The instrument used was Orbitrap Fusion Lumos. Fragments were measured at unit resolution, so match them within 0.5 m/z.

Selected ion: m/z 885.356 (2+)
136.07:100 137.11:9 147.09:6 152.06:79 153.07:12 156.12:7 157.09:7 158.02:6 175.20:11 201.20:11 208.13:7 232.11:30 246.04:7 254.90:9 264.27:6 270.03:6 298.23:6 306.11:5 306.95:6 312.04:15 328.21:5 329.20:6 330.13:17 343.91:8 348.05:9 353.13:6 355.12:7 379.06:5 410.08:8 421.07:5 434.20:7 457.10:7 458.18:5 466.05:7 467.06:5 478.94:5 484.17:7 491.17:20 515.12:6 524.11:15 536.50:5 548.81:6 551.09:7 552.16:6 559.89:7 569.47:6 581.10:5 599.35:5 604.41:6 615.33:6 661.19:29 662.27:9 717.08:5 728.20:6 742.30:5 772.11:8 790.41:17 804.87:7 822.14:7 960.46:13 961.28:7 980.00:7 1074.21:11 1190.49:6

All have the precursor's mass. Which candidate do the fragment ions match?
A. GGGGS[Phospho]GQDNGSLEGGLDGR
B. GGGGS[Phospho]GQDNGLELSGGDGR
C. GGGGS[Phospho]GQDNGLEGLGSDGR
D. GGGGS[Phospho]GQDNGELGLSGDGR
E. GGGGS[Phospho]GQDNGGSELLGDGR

C, which is GGGGS[Phospho]GQDNGLEGLGSDGR. b and y ions matched: 5 for A, 8 for B, 11 for C, 8 for D and 5 for E.

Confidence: 99%
Assigned peaks: y(1)-H2O = 157.09 | y(1) = 175.20 | a(4) = 201.20 | y(2) = 232.11 | b(5)-H3PO4 = 298.23 | y(3)-H2O = 329.20 | y(3)-NH3 = 330.13 | b(6)-H3PO4 = 355.12 | y(4) = 434.20 | y(5) = 491.17 | b(7) = 581.10 | y(6) = 604.41 | y(7) = 661.19 | y(7) M+1 = 662.27 | y(8) = 790.41 | y(10) = 960.46 | y(10) M+1 = 961.28 | y(11) = 1074.21